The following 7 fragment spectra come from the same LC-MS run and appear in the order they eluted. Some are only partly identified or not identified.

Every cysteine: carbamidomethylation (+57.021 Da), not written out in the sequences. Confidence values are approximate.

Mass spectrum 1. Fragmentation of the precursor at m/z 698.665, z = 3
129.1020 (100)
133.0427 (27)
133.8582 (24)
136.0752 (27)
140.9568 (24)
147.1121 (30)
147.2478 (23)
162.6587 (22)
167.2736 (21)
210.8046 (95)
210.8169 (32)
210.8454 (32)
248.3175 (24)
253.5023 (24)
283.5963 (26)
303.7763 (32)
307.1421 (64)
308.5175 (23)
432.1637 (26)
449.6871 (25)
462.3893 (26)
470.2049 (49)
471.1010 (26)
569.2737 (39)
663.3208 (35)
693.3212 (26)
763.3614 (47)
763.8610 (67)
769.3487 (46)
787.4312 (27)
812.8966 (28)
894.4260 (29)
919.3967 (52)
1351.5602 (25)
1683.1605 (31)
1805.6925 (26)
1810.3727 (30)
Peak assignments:
b2^2+ 129.1020
b14^2+ 13C 763.8610
y2 307.1421
y16^2+ 919.3967
y3 470.2049
b14^2+ 763.3614
y6 769.3487
y4 569.2737
b12^2+ 663.3208
y1 147.1121
b16^2+ 894.4260
b15^2+ 812.8966
imm. Y 136.0752
b7 787.4312
imm. C(cam) 133.0427
Leading candidate: KKLDSTNANSHEGE[+14.0157]VYCK (low, 40%)

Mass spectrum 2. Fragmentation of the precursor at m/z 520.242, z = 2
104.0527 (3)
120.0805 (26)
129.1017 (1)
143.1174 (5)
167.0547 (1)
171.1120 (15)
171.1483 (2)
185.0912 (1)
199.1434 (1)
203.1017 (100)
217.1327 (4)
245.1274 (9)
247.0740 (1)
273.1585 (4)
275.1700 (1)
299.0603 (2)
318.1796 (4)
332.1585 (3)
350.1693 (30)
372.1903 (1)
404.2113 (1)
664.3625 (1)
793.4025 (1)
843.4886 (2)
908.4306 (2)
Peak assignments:
imm. F 120.0805
imm. M 104.0527
y8 908.4306
b2 247.0740
y1-18 129.1017
y3 275.1700
y7 793.4025
y4 404.2113
y6 664.3625
Leading candidate: MDEFIEGAK (high, 95%)

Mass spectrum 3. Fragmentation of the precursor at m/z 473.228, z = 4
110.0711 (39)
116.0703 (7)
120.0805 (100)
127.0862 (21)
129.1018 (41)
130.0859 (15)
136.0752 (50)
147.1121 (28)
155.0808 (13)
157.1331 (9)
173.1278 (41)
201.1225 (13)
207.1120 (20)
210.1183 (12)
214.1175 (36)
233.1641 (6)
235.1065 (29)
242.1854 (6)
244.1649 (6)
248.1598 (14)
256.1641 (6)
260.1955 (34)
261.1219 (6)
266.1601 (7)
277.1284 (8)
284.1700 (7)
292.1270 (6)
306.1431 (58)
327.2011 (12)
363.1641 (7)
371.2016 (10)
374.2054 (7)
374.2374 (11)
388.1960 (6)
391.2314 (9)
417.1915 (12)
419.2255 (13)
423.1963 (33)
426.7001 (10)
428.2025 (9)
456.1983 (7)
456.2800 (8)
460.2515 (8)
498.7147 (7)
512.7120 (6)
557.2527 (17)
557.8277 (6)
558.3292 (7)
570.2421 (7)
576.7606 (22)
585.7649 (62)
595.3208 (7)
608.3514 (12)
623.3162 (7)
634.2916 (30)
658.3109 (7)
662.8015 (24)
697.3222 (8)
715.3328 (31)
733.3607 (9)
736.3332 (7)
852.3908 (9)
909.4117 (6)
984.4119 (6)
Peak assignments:
imm. F 120.0805
y12^2+ 585.7649
b3 306.1431
imm. Y 136.0752
y1-18 129.1018
imm. H 110.0711
y13^3+ 423.1963
y7 715.3328
y13^2+ 634.2916
b2 235.1065
y1 147.1121
y14^2+ 662.8015
y12-18^2+ 576.7606
GP-28 internal 127.0862
a2 207.1120
y11^2+ 557.2527
y1-17 130.0859
b4 419.2255
GP internal 155.0808
y8^2+ 426.7001
y3 371.2016
a4 391.2314
y8 852.3908
y7-18 697.3222
y2 284.1700
y15^2+ 736.3332
y6 658.3109
a6 595.3208
b6 623.3162
y2-18 266.1601
y9 909.4117
AAL internal 256.1641
Leading candidate: YAALFGPGGFGHGGTESHK (very high, 99%)

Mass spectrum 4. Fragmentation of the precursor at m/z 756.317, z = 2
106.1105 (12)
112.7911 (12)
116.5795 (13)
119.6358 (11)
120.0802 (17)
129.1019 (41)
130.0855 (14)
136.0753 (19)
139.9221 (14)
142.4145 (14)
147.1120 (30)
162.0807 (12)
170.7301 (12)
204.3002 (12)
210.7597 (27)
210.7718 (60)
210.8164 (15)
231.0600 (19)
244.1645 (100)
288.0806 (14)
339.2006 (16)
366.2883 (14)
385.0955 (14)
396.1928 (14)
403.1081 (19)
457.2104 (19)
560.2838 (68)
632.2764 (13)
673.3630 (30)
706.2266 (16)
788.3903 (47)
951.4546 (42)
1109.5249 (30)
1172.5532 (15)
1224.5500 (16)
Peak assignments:
y2 244.1645
y5 560.2838
y7 788.3903
y8 951.4546
y1-18 129.1019
y1 147.1120
y6 673.3630
y10 1109.5249
b4 403.1081
b2 231.0600
imm. Y 136.0753
y11 1224.5500
b7-18 706.2266
b3 288.0806
b4-18 385.0955
y1-17 130.0855
Leading candidate: DN[+0.9840]GDGTYDIGCVPK (very high, 98%)

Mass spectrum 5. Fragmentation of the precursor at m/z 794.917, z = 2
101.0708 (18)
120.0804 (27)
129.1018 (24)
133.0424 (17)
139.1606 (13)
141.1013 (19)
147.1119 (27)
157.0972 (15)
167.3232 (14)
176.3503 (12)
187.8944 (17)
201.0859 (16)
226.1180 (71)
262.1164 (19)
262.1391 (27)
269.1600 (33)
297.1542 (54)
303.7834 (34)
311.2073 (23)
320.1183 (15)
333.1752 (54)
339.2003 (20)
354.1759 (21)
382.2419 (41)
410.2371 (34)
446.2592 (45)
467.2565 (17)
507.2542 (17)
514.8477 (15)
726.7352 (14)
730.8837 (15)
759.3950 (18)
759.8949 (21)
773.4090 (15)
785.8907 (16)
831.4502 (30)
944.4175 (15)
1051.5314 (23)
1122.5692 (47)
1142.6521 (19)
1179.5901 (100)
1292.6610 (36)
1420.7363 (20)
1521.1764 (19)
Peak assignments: none made
Leading candidate: unknown

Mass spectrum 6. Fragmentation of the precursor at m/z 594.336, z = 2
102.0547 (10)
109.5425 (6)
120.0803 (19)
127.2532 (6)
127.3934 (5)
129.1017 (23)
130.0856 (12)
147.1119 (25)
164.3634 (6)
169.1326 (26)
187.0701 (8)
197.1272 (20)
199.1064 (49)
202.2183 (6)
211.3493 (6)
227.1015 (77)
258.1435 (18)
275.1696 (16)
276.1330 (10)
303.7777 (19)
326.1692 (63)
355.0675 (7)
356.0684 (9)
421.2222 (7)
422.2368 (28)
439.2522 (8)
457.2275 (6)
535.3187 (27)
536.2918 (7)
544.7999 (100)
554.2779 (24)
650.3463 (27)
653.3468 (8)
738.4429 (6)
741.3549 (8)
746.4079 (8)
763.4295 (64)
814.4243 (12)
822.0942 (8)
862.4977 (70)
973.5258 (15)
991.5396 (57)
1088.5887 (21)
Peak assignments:
y9^2+ 544.7999
PE internal 227.1015
y7 862.4977
y6 763.4295
b3 326.1692
y8 991.5396
PE-28 internal 199.1064
y3 422.2368
y5 650.3463
y4 535.3187
a2 169.1326
y1 147.1119
PEVLD internal 554.2779
y1-18 129.1017
y9 1088.5887
b2 197.1272
imm. F 120.0803
y2-17 258.1435
y2 275.1696
y8-18 973.5258
y1-17 130.0856
imm. E 102.0547
FQ internal 276.1330
b6 653.3468
PEVL internal 439.2522
y6-17 746.4079
y9-17^2+ 536.2918
EVLD internal 457.2275
Leading candidate: VPEVLDIFQK (very high, 99%)

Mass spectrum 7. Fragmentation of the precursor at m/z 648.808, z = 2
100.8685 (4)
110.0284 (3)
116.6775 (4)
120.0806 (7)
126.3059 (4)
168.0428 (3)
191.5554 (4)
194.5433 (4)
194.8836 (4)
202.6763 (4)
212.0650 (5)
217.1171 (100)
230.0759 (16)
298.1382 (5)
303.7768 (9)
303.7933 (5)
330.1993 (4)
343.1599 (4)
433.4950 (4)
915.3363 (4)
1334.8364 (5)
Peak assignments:
y2 217.1171
b2 230.0759
imm. F 120.0806
b2-18 212.0650
y3 330.1993
b3 343.1599
Leading candidate: DNLENFSFLPT (moderate, 65%)

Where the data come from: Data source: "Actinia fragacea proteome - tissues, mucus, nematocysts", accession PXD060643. The sample originates from Actinia fragacea. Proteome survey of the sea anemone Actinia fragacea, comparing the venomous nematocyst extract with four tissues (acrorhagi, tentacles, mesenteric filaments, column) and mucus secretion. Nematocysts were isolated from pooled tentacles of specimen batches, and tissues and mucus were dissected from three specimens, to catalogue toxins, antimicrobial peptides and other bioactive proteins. Sample conditions: extract: SDT buffer protein extract, trypsin digest. Digestion: trypsin. The fragmentation method was HCD, and the measurements were made on Q Exactive HF.